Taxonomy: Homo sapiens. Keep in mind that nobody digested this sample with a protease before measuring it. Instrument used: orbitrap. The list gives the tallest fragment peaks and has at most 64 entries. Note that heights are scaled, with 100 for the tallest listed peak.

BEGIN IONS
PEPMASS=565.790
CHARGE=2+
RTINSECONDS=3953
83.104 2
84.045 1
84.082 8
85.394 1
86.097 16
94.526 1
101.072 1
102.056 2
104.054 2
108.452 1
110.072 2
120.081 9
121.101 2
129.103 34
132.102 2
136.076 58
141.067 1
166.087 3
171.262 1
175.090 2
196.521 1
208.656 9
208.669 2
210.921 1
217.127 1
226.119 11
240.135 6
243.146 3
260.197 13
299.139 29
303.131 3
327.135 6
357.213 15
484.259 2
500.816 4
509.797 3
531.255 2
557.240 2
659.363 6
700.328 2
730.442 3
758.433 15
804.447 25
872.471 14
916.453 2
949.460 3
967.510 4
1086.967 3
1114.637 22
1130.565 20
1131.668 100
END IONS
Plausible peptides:
1. YYTNSLEKL | 90%
Calculated monoisotopic mass: 1129.5655 Da
Bond coverage: 4 of 8
Species: Homo sapiens
Matched peaks:
84.05,E-H2O immonium
84.08,K-NH3 immonium
86.10,L/I immonium
102.06,E immonium
132.10,y1
136.08,Y immonium
260.20,y2
299.14,a2
303.13,internal TNS
327.14,b2
484.26,y8^2
804.45,y7
967.51,y8